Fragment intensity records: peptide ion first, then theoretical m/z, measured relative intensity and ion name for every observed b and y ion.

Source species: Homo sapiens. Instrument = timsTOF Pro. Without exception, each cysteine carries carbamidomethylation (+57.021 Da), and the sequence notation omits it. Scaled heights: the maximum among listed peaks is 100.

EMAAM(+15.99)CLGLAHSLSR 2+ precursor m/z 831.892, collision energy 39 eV
261.090 65 b2
262.151 60 y2
332.127 62 b3
375.235 46 y3
403.165 42 b4
462.267 100 y4
550.200 39 b5
599.326 72 y5
670.363 69 y6
710.231 53 b6
783.447 49 y7
823.315 64 b7
840.469 11 y8
880.336 49 b8
953.553 51 y9
1113.583 24 y10
1201.516 23 b11
1260.619 37 y11

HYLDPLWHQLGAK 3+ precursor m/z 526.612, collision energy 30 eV
218.150 78 y2
275.171 60 y3
301.130 75 b2
370.192 85 b6++
388.255 71 y4
414.214 52 b3
420.230 56 y7++
463.232 52 b7++
476.772 52 y8++
516.314 93 y5
525.298 54 y9++
529.241 100 b4
531.761 67 b8++
595.791 51 b9++
626.293 51 b5
639.354 83 y11++
652.333 66 b10++
653.373 66 y6
680.844 39 b11++
720.885 84 y12++
739.377 75 b6
839.452 71 y7
925.457 25 b7
952.536 45 y8
1049.589 40 y9

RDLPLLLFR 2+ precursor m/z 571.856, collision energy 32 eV
272.135 71 b2
322.187 68 y2
385.219 44 b3
435.271 10 y3
482.272 35 b4
548.355 24 y4
595.356 43 b5
661.440 35 y5
708.440 97 b6
758.492 59 y6
821.524 100 b7
871.576 40 y7
968.593 28 b8
986.603 40 y8

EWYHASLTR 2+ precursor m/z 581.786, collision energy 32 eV
276.167 50 y2
316.129 65 b2
389.251 26 y3
476.283 100 y4
547.320 62 y5
616.251 30 b4
684.379 71 y6
847.442 17 y7

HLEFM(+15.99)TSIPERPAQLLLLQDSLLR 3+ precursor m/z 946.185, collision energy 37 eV
251.150 55 b2
380.193 71 b3
488.319 43 y4
527.261 41 b4
674.297 30 b5
679.332 46 b11++
731.405 28 y6
740.448 100 y13++
775.344 47 b6
818.499 49 y14++
844.489 30 y7
883.020 71 y15++
883.948 70 b15++
931.547 52 y16++
940.490 82 b16++
975.460 40 b8
1031.605 43 y18++
1082.128 39 y19++
1117.604 73 b19++
1175.117 12 b20++
1229.180 11 y21++
1293.702 69 y22++
1350.244 50 y23++

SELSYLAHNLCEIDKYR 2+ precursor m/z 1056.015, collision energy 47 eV
330.166 81 b3
417.198 32 b4
466.277 100 y3
580.261 76 b5
581.304 65 y4
693.345 43 b6
694.388 77 y5
764.383 60 b7
823.431 41 y6
901.441 74 b8
983.461 48 y7
1015.484 12 b9
1096.546 12 y8
1128.568 12 b10
1210.589 58 y9
1347.647 30 y10
1418.685 36 y11
1531.769 12 y12

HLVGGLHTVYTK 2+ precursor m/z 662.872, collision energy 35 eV
248.160 84 y2
251.150 98 b2
350.219 38 b3
407.240 39 b4
411.224 48 y3
464.262 100 b5
510.292 45 y4
577.346 24 b6
611.340 45 y5
714.405 25 b7
748.399 34 y6
815.452 36 b8
914.521 30 b9
918.504 25 y8
975.526 82 y9
1074.594 57 y10
1077.584 36 b10
1187.678 61 y11

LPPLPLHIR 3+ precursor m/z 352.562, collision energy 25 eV
211.144 25 b2
308.197 15 b3
318.203 34 y5++
425.262 33 y3
441.284 5 b8++
538.346 19 y4
635.399 100 y5
748.483 30 y6
845.536 21 y7

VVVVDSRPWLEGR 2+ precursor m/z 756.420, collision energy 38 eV
199.144 60 b2
232.140 100 y2
298.213 95 b3
361.183 54 y3
474.267 72 y4
512.308 41 b5
599.340 36 b6
660.346 88 y5
755.441 39 b7
757.399 47 y6
913.500 22 y7
1038.573 37 b9
1151.657 23 b10
1214.628 51 y10
1280.700 55 b11
1313.696 53 y11
1337.721 51 b12

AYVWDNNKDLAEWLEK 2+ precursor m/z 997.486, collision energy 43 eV
235.108 85 b2
276.155 94 y2
334.176 80 b3
389.239 60 y3
520.255 59 b4
575.319 85 y4
635.282 59 b5
704.361 100 y5
775.398 37 y6
888.483 63 y7
1003.509 48 y8
1131.604 53 y9
1245.647 15 y10
1359.690 28 y11
1419.654 11 b12
1605.733 13 b13